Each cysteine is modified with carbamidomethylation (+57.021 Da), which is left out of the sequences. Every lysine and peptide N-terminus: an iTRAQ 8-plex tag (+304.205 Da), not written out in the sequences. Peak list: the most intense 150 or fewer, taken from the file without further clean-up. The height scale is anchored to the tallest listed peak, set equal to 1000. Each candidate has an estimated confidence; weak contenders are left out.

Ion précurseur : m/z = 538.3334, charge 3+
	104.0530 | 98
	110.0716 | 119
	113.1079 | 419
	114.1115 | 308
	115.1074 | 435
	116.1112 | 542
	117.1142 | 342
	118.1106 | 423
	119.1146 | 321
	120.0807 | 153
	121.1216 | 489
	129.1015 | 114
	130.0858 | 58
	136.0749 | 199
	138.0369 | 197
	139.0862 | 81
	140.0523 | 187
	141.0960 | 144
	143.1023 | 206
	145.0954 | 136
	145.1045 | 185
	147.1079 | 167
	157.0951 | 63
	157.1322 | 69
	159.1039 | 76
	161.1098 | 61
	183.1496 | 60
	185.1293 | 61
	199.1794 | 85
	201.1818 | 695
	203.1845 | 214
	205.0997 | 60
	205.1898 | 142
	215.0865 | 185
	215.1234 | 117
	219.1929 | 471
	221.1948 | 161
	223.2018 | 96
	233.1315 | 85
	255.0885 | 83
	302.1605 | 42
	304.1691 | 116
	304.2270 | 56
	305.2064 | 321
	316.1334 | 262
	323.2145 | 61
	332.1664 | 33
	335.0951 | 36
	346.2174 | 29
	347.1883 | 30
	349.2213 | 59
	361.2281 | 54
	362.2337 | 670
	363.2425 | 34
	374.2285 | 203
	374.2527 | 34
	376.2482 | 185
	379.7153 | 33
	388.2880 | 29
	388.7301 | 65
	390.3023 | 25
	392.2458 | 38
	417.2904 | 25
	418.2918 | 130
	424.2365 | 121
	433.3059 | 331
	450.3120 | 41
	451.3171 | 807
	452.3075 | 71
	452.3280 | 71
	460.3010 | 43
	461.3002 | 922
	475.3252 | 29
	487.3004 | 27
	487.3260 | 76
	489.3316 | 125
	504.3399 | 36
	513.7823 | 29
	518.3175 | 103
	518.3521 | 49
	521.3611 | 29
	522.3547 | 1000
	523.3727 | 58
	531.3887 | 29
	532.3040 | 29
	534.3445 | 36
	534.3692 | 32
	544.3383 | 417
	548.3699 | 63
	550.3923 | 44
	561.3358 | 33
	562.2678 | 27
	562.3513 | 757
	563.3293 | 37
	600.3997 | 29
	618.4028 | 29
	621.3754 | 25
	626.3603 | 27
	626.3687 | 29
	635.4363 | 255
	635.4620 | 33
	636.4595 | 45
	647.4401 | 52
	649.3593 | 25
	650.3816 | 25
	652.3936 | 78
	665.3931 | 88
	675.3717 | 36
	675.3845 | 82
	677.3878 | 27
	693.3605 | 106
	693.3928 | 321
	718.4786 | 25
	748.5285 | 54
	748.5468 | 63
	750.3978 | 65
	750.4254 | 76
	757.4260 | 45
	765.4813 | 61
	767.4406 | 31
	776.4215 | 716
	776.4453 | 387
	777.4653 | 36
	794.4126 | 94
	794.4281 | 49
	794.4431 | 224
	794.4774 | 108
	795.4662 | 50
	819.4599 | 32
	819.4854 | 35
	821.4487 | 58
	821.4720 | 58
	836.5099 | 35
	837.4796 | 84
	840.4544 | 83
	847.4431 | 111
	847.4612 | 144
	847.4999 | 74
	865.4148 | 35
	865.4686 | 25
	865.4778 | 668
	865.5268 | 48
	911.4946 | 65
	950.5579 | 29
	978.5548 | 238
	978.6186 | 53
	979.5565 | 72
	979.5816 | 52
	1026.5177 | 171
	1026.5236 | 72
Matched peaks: y1 451.3171, y2 522.3547, y3 635.4363, y4 748.5285, b1 362.2337, b2 461.3002, b3 562.3513, b4 693.3928, b5 794.4431, b6 865.4778, b7 978.5548, y3-NH3 618.4028, b3-H2O 544.3383, b4-H2O 675.3845, b5-H2O 776.4215, b6-H2O 847.4612, a2 433.3059, a3 534.3445, a4 665.3931, a6 837.4796, a7 950.5579, internal AL-CO 157.1322, internal AL 185.1293, internal VTM 332.1664, M immonium 104.0530, reporter 113.1079, reporter 114.1115, reporter 115.1074, reporter 116.1112, reporter 117.1142, reporter 118.1106, reporter 119.1146, reporter 121.1216, b7 M+1 979.5565
Potential peptides:
1. GVTMTALLAK (confidence 65%)
2. GVTMTAILAK (confidence 35%)
I/L variants: identical fragment masses.
Precursor neutral mass: 1611.978 Da

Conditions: Sample organism: Arachis hypogaea. Protein cleavage by trypsin. Measured on TripleTOF 5600.